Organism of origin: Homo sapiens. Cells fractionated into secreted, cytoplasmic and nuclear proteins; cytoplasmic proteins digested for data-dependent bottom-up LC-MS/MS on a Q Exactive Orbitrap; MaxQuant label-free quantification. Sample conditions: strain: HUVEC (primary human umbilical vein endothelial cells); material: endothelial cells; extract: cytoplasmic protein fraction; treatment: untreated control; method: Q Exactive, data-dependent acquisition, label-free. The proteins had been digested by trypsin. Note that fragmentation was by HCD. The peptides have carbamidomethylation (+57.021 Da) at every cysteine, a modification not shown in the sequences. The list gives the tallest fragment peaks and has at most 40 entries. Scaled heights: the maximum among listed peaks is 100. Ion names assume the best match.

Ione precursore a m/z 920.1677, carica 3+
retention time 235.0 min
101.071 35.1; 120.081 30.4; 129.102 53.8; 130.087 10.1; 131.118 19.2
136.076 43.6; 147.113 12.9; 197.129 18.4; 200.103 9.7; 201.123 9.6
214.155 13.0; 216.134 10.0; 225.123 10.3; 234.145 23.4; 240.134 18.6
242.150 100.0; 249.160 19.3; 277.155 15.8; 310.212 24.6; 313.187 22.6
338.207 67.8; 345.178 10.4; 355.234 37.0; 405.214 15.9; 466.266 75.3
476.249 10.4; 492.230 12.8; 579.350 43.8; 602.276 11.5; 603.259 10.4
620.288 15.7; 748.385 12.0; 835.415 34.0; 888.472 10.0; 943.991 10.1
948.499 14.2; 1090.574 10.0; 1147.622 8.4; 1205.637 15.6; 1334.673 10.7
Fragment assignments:
ion	m/z
imm Q	101.071
y1-H2O	129.102
y1-NH3	130.087
imm Y	136.076
y1	147.113
a2	197.129
internal QA	200.103
internal SL	201.123
internal LQ-CO	214.155
y2-H2O	216.134
b2	225.123
y2	234.145
internal LQ	242.150
internal LY-CO	249.160
internal LY	277.155
a3	310.212
internal LQA	313.187
b3	338.207
y3-H2O	345.178
internal LLQ	355.234
internal QLY	405.214
b4	466.266
internal YLQA	476.249
y4	492.230
b5	579.350
y5-H2O	602.276
y5-NH3	603.259
y5	620.288
y6	748.385
y7	835.415
y16(2+)	888.472
y17-NH3(2+)	943.991
y8	948.499
y19(2+)	1090.574
y11	1205.637
y12	1334.673
Match: [Gln->pyro-Glu]-QLLQLYLQALEKEGSLLSKQEESK (prob. 0.99)
Mods: cyclisation to pyroglutamate on the N-terminus
Formula: C123H204N30O41
Mass error: +0.5 ppm
Explained intensity: 92%
Taxon: Homo sapiens
Measured neutral mass: 2757.481 Da
Residues the ladder does not order: Q1-L2, Y6-Q8, A9-K12, G14-L16